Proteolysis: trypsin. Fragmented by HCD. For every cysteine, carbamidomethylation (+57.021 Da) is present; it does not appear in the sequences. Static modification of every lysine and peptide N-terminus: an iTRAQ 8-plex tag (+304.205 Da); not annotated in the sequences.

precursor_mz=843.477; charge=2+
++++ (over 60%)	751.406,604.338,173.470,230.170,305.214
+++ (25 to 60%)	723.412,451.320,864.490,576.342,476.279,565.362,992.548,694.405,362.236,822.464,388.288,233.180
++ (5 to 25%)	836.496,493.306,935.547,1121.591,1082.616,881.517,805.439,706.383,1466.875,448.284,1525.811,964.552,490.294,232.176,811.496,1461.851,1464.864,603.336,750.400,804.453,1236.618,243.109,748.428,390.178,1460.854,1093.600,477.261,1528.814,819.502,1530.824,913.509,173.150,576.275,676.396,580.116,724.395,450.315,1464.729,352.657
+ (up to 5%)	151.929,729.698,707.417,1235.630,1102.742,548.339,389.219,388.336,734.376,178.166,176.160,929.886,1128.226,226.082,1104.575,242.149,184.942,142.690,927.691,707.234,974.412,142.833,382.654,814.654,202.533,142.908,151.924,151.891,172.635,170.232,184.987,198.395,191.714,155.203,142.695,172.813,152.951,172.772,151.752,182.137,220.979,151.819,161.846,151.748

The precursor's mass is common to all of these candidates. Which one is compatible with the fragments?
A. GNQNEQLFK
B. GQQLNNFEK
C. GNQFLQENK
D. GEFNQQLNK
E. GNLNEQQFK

C. How many b and y ions does each candidate match? 6 for A, 4 for B, 14 for C, 5 for D and 4 for E.

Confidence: near certain, 99%
Fragment ions: b(4)+ at 751.406; b(3)+ at 604.338; whole tag at 305.214; a(4)+ at 723.412; y(1)+ at 451.320; b(5)+ at 864.490; a(3)+ at 576.342; b(2)+ at 476.279; y(2)+ at 565.362; b(6)+ at 992.548; y(3)+ at 694.405; b(1)+ at 362.236; y(4)+ at 822.464; a(5)+ at 836.496; y(5)+ at 935.547; b(7)+ at 1121.591; y(6)+ at 1082.616; y(4)-NH3+ at 805.439; a(2)+ at 448.284; a(6)+ at 964.552; y(4)-H2O+ at 804.453; internal NQ at 243.109; internal NQF at 390.178; a(7)+ at 1093.600; y(3)-H2O+ at 676.396; b(8)+ at 1235.630; y(2)-NH3+ at 548.339; internal QFL at 389.219; b(4)-NH3+ at 734.376; b(7)-NH3+ at 1104.575; internal LQ at 242.149